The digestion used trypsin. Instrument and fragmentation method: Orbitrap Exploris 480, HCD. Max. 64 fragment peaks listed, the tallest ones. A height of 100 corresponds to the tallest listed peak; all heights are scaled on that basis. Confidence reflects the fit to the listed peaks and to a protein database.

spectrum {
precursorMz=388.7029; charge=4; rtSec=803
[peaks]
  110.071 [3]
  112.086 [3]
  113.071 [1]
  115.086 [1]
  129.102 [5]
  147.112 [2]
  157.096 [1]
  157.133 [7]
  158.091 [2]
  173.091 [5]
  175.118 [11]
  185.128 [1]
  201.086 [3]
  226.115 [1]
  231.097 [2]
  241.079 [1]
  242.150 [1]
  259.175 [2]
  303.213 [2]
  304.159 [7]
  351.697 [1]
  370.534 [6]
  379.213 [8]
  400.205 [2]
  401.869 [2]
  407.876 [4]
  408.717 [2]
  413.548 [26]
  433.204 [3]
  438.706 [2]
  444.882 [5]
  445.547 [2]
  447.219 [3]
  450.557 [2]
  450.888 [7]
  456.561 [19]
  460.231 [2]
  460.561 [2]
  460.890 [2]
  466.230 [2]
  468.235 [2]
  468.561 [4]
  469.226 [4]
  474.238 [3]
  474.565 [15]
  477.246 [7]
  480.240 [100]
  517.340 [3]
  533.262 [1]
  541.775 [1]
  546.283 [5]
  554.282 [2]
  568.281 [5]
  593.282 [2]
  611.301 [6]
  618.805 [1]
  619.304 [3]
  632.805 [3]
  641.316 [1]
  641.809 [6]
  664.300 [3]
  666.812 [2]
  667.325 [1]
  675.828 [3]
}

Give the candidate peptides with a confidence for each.
LAEERHNRLEER
Assignment confidence: very strong

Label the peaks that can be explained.
- imm. H, 110.071
- imm. R-NH3, 112.086
- a(2), 157.133
- y(1)-NH3, 158.091
- int(AE-CO), 173.091
- y(1), 175.118
- b(2), 185.128
- int(AE), 201.086
- y(2), 304.159
- y(5)++, 351.697
- y(8)+++, 370.534
- y(6)-NH3++, 400.205
- y(6)++, 408.717
- y(9)+++, 413.548
- y(3), 433.204
- y(10)+++, 456.561
- y(7)++, 477.246
- y(11)+++, 480.240
- y(4), 546.283
- y(9)-NH3++, 611.301
- y(10)-NH3++, 675.828

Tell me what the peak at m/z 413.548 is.
The m/z 413.548 peak is y(9)+++, meaning the last 9 residues (ERHNRLEER), charge 3+.

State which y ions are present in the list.
y1, y2, y3, y4, y5, y6, y7, y8, y9, y10 and y11.

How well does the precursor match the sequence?
The theoretical value, m/z 388.7051, yields a relative error of -5.7 ppm.